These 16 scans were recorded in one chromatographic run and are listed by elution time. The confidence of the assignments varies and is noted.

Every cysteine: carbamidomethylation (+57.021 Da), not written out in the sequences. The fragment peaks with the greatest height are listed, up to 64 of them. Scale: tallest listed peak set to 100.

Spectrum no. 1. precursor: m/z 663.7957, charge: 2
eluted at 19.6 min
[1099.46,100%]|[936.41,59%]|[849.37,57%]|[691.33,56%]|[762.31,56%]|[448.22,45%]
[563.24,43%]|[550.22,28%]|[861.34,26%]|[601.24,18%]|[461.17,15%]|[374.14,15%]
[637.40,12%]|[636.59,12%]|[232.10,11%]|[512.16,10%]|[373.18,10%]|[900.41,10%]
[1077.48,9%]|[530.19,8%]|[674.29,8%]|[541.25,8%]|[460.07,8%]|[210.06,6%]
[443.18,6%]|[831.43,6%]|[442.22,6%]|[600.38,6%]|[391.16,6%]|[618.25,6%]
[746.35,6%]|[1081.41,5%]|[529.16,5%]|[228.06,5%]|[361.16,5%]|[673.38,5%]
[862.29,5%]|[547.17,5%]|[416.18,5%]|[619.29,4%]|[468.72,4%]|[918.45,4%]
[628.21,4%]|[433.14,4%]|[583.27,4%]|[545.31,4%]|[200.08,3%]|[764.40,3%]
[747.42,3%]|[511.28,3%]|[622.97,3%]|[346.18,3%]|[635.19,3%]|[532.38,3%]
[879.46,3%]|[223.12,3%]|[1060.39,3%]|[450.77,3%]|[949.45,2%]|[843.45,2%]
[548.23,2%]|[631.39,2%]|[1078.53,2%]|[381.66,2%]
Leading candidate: QVYSSAQDSEGR (0.99)
Matched intensity: 79% | Backbone bonds with an ion: 9 of 11 | Order not shown by the fragments: Q1-V2, G11-R12
Ions assigned:
232.10 y2
361.16 y3
448.22 y4
563.24 y5
691.33 y6
346.18 y6²⁺
762.31 y7
381.66 y7²⁺
849.37 y8
936.41 y9
468.72 y9²⁺
1099.46 y10
550.22 y10²⁺
228.06 b2
391.16 b3
764.40 b7
879.46 b8
545.31 y5-H2O
673.38 y6-H2O
674.29 y6-NH3
831.43 y8-H2O
918.45 y9-H2O
1081.41 y10-H2O
210.06 b2-H2O
373.18 b3-H2O
374.14 b3-NH3
461.17 b4-NH3
547.17 b5-H2O
618.25 b6-H2O
746.35 b7-H2O
861.34 b8-H2O
949.45 b9-NH3
1077.48 b10-H2O
200.08 a2

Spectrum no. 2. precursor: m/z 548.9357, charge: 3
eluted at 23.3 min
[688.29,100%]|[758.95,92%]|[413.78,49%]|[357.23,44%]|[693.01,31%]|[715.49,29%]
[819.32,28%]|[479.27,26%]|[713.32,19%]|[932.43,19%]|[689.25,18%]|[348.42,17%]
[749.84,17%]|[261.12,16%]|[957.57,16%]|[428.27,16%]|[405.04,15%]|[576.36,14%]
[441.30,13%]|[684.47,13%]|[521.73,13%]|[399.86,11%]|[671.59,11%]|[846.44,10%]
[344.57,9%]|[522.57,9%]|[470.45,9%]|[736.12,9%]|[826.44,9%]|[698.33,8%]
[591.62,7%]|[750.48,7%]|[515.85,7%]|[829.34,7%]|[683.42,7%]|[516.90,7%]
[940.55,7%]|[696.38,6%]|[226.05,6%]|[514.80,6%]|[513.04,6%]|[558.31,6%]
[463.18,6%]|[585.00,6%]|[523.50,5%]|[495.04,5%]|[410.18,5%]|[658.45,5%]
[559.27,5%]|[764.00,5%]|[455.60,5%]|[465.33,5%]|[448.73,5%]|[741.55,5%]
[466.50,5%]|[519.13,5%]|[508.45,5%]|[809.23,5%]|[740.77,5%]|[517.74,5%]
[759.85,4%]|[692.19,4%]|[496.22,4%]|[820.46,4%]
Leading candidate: KSSSSVHLMPQSN(deam)NK (0.90); KSSSSVHLMPQSNN(deam)K (0.05)
Same sequence; the site is what is uncertain.
Matched intensity: 65% | Backbone bonds with an ion: 9 of 14 | Order not shown by the fragments: P10-Q11, S12-N13, N14-K15
Ions assigned, taking the likeliest candidate:
261.12 y2
463.18 y4
688.29 y6
344.57 y6²⁺
819.32 y7
410.18 y7²⁺
932.43 y8
585.00 y10²⁺
715.49 y13²⁺
758.95 y14²⁺
576.36 b6
713.32 b7
357.23 b7²⁺
826.44 b8
413.78 b8²⁺
957.57 b9
479.27 b9²⁺
693.01 b13²⁺
558.31 b6-H2O
470.45 b9-H2O²⁺
749.84 b14²⁺ or y14-H2O²⁺
689.25 y6 13C
820.46 y7 13C

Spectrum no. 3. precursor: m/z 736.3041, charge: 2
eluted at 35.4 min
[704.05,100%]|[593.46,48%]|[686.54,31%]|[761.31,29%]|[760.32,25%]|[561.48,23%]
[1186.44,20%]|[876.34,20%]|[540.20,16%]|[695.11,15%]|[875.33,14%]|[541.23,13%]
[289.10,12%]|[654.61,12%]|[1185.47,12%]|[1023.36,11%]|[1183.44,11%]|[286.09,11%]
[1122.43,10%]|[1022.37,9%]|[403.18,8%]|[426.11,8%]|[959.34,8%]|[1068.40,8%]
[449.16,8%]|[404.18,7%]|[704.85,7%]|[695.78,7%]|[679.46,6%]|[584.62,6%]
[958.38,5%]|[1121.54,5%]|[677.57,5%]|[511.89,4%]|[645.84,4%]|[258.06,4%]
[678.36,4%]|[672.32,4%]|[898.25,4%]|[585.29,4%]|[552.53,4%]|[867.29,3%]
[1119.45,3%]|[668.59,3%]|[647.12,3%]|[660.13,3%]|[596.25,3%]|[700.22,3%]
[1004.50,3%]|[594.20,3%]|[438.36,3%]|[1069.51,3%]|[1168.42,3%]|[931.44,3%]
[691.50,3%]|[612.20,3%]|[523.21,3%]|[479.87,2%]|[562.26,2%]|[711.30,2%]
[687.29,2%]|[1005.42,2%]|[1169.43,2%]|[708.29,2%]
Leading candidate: VWYM(ox)DGYHN(deam)NR (0.98)
Matched intensity: 56% | Backbone bonds with an ion: 9 of 10 | Order not shown by the fragments: N10-R11
Ions assigned:
289.10 y2
404.18 y3
541.23 y4
704.05 y5
761.31 y6
876.34 y7
1023.36 y8
1186.44 y9
593.46 y9²⁺
686.54 y10²⁺
286.09 b2
449.16 b3
596.25 b4
711.30 b5
931.44 b7
1068.40 b8
1183.44 b9
523.21 y4-H2O
1168.42 y9-H2O
258.06 a2
1069.51 b8 13C

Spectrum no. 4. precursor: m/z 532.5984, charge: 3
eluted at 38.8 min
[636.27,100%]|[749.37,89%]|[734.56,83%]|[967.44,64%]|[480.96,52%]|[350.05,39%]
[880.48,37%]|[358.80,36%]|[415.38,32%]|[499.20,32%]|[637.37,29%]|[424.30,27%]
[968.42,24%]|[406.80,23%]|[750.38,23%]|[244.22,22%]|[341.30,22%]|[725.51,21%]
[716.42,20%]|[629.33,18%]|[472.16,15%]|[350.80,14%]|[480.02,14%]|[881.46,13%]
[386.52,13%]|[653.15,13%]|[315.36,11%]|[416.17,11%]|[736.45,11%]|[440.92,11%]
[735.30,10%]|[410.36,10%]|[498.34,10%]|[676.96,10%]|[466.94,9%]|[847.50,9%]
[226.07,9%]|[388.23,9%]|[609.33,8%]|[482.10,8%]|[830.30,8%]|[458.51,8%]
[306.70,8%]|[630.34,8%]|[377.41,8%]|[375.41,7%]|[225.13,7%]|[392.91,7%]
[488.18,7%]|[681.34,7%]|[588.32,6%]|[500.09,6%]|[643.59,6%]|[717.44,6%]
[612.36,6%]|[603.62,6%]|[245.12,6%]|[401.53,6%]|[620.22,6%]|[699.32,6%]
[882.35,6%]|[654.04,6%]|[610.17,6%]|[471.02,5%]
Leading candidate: KYSHISMLDYNPK (0.99)
Matched intensity: 72% | Backbone bonds with an ion: 8 of 12 | Order not shown by the fragments: H4-I5, D9-N11, P12-K13
Ions assigned:
244.22 y2
636.27 y5
749.37 y6
375.41 y6²⁺
880.48 y7
440.92 y7²⁺
967.44 y8
609.33 y10²⁺
406.80 y10³⁺
653.15 y11²⁺
734.56 y12²⁺
629.33 b5
315.36 b5²⁺
358.80 b6²⁺
847.50 b7
424.30 b7²⁺
480.96 b8²⁺
676.96 b11²⁺
499.20 b4-NH3
612.36 b5-NH3
699.32 b6-NH3
415.38 b7-H2O²⁺
716.42 b6 or b12-H2O²⁺
725.51 b12²⁺ or y12-H2O²⁺
500.09 b4-NH3 13C
630.34 b5 13C
637.37 y5 13C
750.38 y6 13C
881.46 y7 13C
968.42 y8 13C

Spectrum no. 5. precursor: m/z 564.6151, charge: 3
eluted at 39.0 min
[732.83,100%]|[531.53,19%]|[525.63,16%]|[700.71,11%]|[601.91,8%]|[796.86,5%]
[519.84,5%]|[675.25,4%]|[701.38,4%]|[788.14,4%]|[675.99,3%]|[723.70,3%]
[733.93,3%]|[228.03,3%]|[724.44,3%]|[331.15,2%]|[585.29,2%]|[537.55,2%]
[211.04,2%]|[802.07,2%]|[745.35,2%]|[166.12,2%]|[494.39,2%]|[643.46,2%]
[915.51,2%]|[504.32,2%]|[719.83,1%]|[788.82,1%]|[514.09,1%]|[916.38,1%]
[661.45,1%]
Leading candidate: VQN(deam)M(ox)SQSIEVLDRR (0.80); VQNM(ox)SQ(deam)SIEVLDRR (0.10)
Same sequence; the site is what is uncertain.
Ions assigned, taking the likeliest candidate:
331.15 y2
601.91 y10²⁺
675.25 y11²⁺
732.83 y12²⁺
796.86 y13²⁺
531.53 y13³⁺
228.03 b2
525.63 y13-H2O³⁺

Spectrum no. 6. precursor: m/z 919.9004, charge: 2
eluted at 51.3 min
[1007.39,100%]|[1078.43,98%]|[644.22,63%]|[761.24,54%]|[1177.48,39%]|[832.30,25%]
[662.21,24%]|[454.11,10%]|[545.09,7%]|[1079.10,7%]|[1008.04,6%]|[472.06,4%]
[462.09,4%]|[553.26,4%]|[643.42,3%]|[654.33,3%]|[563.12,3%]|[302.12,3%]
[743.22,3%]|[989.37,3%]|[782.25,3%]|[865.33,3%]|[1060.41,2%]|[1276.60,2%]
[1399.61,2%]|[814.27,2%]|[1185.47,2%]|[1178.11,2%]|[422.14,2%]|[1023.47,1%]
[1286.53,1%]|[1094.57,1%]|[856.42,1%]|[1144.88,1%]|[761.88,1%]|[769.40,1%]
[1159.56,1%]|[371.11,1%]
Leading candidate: (fo)-CICTVVAPQQTMCSR (0.90)
Matched intensity: 91% | Backbone bonds with an ion: 10 of 14 | Order not shown by the fragments: C1-I2, P8-Q9, C13-R15
Ions assigned:
422.14 y3
553.26 y4
654.33 y5
782.25 y6
1007.39 y8
1078.43 y9
1177.48 y10
1276.60 y11
302.12 b2
462.09 b3
563.12 b4
662.21 b5
761.24 b6
832.30 b7
1185.47 b10
1286.53 b11
989.37 y8-H2O
1060.41 y9-H2O
545.09 b4-H2O
644.22 b5-H2O
743.22 b6-H2O
814.27 b7-H2O
1399.61 b12-H2O

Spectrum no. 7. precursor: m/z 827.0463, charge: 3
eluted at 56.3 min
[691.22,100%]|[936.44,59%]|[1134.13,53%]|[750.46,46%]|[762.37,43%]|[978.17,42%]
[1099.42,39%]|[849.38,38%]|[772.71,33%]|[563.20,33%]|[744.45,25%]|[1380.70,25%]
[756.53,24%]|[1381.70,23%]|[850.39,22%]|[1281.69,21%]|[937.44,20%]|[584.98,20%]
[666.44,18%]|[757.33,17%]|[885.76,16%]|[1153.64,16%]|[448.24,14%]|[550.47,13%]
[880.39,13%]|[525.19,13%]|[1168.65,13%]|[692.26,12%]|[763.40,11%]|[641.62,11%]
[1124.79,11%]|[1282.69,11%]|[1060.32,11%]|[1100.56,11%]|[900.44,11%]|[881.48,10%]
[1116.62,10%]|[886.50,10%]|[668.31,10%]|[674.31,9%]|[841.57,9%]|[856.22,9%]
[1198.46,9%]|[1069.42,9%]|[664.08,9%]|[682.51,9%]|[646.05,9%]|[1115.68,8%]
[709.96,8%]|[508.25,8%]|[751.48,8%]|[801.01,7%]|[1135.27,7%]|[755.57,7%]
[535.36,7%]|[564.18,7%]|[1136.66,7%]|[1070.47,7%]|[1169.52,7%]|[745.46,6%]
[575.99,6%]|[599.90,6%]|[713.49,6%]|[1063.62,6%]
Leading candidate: VLPTNPEESWQVYSSAQDSEGR (0.99)
Matched intensity: 68% | Backbone bonds with an ion: 14 of 21 | Order not shown by the fragments: V1-L2, P3-N5, P6-E8, S9-W10, G21-R22
Ions assigned:
448.24 y4
563.20 y5
691.22 y6
762.37 y7
849.38 y8
936.44 y9
1099.42 y10
550.47 y10²⁺
1198.46 y11
599.90 y11²⁺
664.08 y12²⁺
978.17 y17²⁺
1134.13 y20²⁺
525.19 b5
880.39 b8
1153.64 b10
1281.69 b11
641.62 b11²⁺
1380.70 b12
772.71 b13²⁺
1060.32 b19²⁺
1124.79 b20²⁺
674.31 y6-NH3
508.25 b5-NH3
1136.66 b10-NH3
1115.68 b20-H2O²⁺
564.18 y5 13C
692.26 y6 13C
763.40 y7 13C
850.39 y8 13C
937.44 y9 13C
1100.56 y10 13C
1282.69 b11 13C
1381.70 b12 13C

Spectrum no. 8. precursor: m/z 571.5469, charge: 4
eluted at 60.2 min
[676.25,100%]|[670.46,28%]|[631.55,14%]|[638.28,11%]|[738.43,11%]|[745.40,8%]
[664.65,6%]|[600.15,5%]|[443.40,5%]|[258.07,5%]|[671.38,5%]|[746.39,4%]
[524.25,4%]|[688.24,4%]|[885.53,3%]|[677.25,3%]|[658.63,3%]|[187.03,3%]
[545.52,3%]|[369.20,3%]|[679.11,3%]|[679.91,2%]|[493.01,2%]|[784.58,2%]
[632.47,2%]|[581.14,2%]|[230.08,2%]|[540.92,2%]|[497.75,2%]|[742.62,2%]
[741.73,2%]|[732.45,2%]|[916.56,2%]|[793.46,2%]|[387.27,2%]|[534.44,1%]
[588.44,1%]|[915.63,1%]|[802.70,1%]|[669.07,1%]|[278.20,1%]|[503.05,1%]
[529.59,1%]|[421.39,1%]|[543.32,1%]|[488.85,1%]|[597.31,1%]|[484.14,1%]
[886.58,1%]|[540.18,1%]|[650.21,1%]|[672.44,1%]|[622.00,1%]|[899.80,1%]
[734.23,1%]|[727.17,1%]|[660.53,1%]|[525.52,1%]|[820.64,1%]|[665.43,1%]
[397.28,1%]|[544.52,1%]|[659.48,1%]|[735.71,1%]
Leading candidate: AWNNGHQTLYNVTLFHVIR (0.99)
Matched intensity: 64% | Backbone bonds with an ion: 7 of 18 | Order not shown by the fragments: A1-W2, N4-Q7, T8-L9, Y10-V12, L14-F15, H16-R19
Ions assigned:
524.25 y4
784.58 y6
885.53 y7
443.40 y7²⁺
631.55 y10²⁺
738.43 y12²⁺
638.28 y16³⁺
676.25 y17³⁺
258.07 b2
369.20 y3-H2O
670.46 y17-NH3³⁺ or y17-H2O³⁺
886.58 y7 13C

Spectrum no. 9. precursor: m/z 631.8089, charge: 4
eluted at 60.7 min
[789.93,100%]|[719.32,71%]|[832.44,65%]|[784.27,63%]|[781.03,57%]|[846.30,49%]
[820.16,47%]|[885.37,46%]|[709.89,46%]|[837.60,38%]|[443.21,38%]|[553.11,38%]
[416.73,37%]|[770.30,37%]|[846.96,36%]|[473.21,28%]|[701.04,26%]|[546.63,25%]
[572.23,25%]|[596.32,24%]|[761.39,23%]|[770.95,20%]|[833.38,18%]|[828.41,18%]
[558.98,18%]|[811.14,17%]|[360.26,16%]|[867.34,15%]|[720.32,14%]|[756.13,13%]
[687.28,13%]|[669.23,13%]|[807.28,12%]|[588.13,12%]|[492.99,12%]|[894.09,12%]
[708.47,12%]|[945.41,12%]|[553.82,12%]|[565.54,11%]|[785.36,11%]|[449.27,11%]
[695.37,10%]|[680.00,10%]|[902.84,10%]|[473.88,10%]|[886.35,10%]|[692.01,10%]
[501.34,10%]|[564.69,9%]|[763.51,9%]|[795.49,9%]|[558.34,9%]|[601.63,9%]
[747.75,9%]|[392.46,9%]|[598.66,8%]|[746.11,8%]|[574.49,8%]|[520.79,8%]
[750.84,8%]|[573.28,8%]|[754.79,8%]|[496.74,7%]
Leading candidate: RSAGEAFIICGTLYVTN(deam)GYSGGTK via the M+1 peak (0.90)
Matched intensity: 56% | Backbone bonds with an ion: 10 of 23 | Order not shown by the fragments: R1-A6, G11-Y14, G18-Y19, S20-K24
Ions assigned:
449.27 y5
669.23 y7
784.27 y8
885.37 y9
443.21 y9²⁺
709.89 y14²⁺
789.93 y15²⁺
846.30 y16²⁺
902.84 y17²⁺
572.23 b6
719.32 b7
360.26 b7²⁺
832.44 b8
416.73 b8²⁺
945.41 b9
770.30 b14²⁺
820.16 b15²⁺
867.34 y9-H2O
473.21 b9²⁺ or a5
573.28 b6 13C
720.32 b7 13C
785.36 y8 13C
833.38 b8 13C
886.35 y9 13C

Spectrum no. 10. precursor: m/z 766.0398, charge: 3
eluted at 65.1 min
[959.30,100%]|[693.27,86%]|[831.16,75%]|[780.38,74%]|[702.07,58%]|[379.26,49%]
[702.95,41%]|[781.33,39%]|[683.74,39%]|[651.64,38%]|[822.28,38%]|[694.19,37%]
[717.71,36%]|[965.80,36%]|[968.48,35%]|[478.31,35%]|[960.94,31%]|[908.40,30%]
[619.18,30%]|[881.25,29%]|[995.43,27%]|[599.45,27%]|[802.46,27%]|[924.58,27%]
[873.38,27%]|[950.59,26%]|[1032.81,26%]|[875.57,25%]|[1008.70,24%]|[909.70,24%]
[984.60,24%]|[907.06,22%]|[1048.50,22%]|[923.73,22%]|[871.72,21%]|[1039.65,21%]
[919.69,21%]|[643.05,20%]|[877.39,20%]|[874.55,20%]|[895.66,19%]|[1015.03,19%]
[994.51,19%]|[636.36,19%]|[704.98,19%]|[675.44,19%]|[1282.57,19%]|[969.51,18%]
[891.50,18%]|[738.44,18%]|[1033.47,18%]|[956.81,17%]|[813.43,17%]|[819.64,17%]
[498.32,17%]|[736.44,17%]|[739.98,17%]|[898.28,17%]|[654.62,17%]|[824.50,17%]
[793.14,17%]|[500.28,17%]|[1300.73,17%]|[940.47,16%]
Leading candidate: LSFTSVGSITSGYSQSSQVFGR via the M+1 peak (0.65)
Ions assigned:
379.26 y3
478.31 y4
693.27 y6
780.38 y7
908.40 y8
995.43 y9
498.32 y9²⁺
651.64 y12²⁺
702.07 y13²⁺
802.46 y15²⁺
831.16 y16²⁺
1048.50 y20²⁺
1300.73 b13
909.70 b18²⁺
959.30 b19²⁺
1032.81 b20²⁺
599.45 y11-H2O²⁺
1282.57 b13-H2O
694.19 y6 13C
781.33 y7 13C

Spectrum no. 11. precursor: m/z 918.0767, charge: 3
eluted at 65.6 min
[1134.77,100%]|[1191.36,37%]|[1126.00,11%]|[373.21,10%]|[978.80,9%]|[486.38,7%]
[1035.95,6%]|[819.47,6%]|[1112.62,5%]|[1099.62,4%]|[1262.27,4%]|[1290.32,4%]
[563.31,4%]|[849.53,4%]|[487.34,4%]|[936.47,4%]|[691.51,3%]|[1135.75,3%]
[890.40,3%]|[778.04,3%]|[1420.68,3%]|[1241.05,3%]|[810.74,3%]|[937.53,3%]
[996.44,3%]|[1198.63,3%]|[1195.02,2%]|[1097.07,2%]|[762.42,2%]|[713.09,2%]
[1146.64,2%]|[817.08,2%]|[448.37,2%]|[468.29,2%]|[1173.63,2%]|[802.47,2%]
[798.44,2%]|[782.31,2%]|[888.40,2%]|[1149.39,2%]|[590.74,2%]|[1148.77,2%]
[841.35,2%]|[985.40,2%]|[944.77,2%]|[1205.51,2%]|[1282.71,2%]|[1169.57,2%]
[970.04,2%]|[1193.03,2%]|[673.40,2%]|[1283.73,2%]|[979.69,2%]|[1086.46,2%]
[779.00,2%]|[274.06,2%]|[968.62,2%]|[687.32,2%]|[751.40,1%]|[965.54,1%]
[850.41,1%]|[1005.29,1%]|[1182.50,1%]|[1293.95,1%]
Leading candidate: (fo)-STGVLPTNPEESWQVYSSAQDSEGR (0.40)
Ions assigned:
448.37 y4
563.31 y5
691.51 y6
762.42 y7
849.53 y8
936.47 y9
1099.62 y10
1198.63 y11
373.21 b4
486.38 b5
778.04 b14²⁺
468.29 b5-H2O
850.41 y8 13C
937.53 y9 13C

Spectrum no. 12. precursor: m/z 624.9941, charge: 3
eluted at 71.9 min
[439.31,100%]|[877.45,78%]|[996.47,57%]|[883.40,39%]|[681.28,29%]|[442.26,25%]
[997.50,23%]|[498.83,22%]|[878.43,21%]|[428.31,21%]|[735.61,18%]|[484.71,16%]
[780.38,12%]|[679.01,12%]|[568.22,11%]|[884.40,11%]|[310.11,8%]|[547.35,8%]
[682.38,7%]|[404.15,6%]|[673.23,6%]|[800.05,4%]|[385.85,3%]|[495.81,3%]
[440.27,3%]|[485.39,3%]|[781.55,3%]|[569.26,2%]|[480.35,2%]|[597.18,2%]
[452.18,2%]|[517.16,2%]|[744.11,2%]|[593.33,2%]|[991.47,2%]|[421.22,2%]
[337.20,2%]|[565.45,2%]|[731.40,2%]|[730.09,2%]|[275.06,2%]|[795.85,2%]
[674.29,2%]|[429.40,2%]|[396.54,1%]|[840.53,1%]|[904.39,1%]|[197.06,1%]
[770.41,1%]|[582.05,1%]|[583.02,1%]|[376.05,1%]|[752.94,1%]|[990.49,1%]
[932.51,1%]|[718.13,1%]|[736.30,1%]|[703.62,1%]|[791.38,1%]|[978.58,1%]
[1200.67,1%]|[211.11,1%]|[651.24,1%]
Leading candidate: (fo)-MDELRPLIPVLEEYK (0.85)
Matched intensity: 88% | Backbone bonds with an ion: 11 of 14 | Order not shown by the fragments: M1-D2, Y14-K15
Ions assigned:
310.11 y2
568.22 y4
681.28 y5
780.38 y6
877.45 y7
990.49 y8
495.81 y8²⁺
1200.67 y10
679.01 y11²⁺
735.61 y12²⁺
800.05 y13²⁺
404.15 b3
517.16 b4
673.23 b5
385.85 b6²⁺
883.40 b7
442.26 b7²⁺
996.47 b8
498.83 b8²⁺
547.35 b9²⁺
484.71 y12-H2O³⁺
439.31 y7²⁺ or y3
569.26 y4 13C
674.29 b5 13C
682.38 y5 13C
781.55 y6 13C
878.43 y7 13C
884.40 b7 13C
997.50 b8 13C

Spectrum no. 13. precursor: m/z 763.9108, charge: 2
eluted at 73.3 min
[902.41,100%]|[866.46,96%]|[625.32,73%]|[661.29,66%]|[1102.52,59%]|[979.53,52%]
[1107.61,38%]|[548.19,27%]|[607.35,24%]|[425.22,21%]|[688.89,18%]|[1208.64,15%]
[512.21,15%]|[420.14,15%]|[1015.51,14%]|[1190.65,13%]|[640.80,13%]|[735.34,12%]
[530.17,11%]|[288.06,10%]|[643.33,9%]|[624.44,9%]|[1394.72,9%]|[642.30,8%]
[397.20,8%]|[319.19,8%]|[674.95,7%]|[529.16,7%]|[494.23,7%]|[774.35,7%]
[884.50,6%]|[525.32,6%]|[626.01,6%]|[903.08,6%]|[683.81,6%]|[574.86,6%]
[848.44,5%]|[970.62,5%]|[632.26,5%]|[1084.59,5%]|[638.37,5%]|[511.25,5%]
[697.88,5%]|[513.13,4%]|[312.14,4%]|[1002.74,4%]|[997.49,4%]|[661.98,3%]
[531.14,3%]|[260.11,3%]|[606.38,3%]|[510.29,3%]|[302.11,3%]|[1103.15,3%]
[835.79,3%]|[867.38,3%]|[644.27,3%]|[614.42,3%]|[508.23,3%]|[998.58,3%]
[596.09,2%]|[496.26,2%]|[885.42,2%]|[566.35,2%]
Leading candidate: LDPVSLQILQTWN (0.99)
Matched intensity: 80% | Backbone bonds with an ion: 9 of 12 | Order not shown by the fragments: L1-V4
Ions assigned:
319.19 y2
420.14 y3
548.19 y4
661.29 y5
774.35 y6
902.41 y7
1015.51 y8
1102.52 y9
425.22 b4
512.21 b5
625.32 b6
866.46 b8
979.53 b9
1107.61 b10
1208.64 b11
1394.72 b12
302.11 y2-NH3
530.17 y4-H2O
643.33 y5-H2O
884.50 y7-H2O
997.49 y8-H2O
1084.59 y9-H2O
494.23 b5-H2O
607.35 b6-H2O
735.34 b7-H2O
848.44 b8-H2O
1190.65 b11-H2O
397.20 a4
513.13 b5 13C
867.38 b8 13C

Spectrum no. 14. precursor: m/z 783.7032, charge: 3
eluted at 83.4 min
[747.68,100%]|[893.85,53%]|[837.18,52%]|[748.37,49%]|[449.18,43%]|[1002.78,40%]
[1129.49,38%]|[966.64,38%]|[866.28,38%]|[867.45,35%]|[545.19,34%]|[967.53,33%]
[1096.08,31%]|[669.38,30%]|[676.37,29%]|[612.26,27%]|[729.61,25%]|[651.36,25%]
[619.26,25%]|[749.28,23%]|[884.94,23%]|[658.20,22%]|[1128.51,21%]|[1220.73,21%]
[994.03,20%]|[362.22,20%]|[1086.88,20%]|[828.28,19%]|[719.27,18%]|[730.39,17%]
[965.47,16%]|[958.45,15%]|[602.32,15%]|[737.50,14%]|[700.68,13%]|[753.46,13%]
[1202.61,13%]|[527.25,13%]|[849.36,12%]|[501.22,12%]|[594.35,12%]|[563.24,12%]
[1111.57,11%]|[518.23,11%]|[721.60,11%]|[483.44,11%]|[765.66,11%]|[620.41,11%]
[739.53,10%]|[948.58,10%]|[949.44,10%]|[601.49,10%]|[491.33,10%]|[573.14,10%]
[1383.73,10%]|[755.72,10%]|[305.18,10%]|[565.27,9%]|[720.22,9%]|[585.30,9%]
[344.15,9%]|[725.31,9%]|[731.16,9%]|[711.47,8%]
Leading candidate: SAGEAFIICGTLYVTN(-nh3)GYSGGTK (0.75)
Ions assigned:
305.18 y3
362.22 y4
449.18 y5
612.26 y6
669.38 y7
966.64 y10
1129.49 y11
565.27 y11²⁺
837.18 y16²⁺
893.85 y17²⁺
1002.78 y19²⁺
1096.08 y21²⁺
563.24 b6
676.37 b7
1220.73 b12
1383.73 b13
344.15 y4-H2O
594.35 y6-H2O
651.36 y7-H2O
748.37 y8-H2O
849.36 y9-H2O
948.58 y10-H2O
1202.61 b12-H2O
545.19 b6-H2O or b11-H2O²⁺
749.28 y8-H2O 13C

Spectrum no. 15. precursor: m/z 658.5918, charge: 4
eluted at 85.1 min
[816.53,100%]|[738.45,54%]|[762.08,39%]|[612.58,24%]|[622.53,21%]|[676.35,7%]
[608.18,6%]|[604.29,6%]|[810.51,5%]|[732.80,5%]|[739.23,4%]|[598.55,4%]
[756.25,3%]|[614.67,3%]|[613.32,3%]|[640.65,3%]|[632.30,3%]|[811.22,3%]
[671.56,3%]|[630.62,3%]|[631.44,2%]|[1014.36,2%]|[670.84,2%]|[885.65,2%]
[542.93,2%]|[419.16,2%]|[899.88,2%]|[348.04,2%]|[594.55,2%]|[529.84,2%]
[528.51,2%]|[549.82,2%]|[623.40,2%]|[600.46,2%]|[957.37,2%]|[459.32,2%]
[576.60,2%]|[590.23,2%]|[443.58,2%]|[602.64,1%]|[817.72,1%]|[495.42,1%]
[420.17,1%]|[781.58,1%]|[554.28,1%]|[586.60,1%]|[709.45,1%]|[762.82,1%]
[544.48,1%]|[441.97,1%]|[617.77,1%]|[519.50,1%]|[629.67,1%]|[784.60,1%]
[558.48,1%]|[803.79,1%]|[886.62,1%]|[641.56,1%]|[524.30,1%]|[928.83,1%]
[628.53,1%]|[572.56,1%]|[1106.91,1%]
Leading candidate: ALYAWNN(deam)GHQTLYNVTLFHVIR (0.55); ALYAWNNGHQTLYNVTLFHVIR via the M+1 peak (0.25); ALYAWNNGHQ(deam)TLYNVTLFHVIR (0.05); ALYAWN(deam)NGHQTLYNVTLFHVIR (0.05)
Ions assigned, taking the likeliest candidate:
671.56 y5
885.65 y7
738.45 y12²⁺
1014.36 y17²⁺
762.08 y19³⁺
816.53 y20³⁺
348.04 b3
419.16 b4
622.53 y10-H2O²⁺
886.62 y7 13C

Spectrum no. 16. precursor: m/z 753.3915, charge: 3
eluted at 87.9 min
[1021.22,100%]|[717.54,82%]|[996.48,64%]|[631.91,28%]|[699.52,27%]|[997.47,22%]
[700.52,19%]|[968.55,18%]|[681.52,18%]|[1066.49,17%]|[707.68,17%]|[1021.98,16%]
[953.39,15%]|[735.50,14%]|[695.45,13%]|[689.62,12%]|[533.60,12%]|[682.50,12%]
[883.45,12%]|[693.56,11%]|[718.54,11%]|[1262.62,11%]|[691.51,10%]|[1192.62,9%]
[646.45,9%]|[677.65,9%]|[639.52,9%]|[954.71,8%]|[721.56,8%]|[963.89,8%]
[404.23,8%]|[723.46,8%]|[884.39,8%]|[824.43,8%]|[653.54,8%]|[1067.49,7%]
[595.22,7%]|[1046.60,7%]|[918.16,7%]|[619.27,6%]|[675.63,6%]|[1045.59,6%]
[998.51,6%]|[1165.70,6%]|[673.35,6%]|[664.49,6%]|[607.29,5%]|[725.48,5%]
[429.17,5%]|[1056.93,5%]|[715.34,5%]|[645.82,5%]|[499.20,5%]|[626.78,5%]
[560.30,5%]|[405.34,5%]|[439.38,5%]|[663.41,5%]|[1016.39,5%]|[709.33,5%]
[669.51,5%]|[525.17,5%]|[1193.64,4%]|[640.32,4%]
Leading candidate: (fo)-MDELRPLIPVLEEYKADAK (0.75)
Ions assigned:
404.23 y4
695.45 y6
824.43 y7
953.39 y8
1066.49 y9
533.60 y9²⁺
1165.70 y10
1262.62 y11
631.91 y11²⁺
673.35 b5
883.45 b7
996.48 b8
1192.62 b10
653.54 b11²⁺
717.54 b12²⁺
963.89 b16²⁺
1021.22 b17²⁺
954.71 b16-H2O²⁺
884.39 b7 13C
997.47 b8 13C
1067.49 y9 13C
1193.64 b10 13C

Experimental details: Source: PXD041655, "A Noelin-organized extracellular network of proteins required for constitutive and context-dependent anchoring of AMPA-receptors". The study covers Mus musculus and Rattus norvegicus. Conditions of this sample: method: Orbitrap Elite, nanoLC-MS/MS, CID top-10, positive; genotype: wild type; treatment: affinity purification with anti-His-tag antibody. Proteolytic enzyme: trypsin. The method of fragmentation was CID. Fragment tolerance: 0.5 m/z.